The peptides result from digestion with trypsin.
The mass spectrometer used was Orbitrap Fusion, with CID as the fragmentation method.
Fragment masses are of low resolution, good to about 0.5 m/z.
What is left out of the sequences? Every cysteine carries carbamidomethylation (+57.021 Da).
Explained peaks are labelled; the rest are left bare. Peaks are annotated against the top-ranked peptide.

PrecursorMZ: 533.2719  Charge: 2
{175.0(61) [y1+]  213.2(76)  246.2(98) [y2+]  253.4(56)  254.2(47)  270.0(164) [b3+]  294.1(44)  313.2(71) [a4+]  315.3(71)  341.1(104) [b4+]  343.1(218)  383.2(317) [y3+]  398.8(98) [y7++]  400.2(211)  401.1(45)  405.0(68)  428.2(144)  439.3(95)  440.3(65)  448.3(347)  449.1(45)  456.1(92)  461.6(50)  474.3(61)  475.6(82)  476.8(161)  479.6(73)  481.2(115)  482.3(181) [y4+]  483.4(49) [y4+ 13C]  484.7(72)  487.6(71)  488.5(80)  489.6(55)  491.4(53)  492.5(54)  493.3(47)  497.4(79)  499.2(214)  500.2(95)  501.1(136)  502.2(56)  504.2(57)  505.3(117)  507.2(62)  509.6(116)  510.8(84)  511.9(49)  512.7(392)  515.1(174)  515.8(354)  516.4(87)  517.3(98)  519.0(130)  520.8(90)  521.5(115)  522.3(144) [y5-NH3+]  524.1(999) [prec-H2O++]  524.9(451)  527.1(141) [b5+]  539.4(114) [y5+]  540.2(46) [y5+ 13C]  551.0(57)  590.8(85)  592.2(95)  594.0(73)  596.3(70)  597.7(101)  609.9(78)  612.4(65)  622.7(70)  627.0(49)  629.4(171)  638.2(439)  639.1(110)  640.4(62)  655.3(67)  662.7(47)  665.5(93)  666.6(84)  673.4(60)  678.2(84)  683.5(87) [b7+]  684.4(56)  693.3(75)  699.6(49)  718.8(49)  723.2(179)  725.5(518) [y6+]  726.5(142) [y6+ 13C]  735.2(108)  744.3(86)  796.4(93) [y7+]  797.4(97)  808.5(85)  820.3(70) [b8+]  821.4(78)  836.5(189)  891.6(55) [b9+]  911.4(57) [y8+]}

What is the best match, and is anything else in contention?
GPDAWGVHAR - 99%

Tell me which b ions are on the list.
b3, b4, b5, b7, b8 and b9.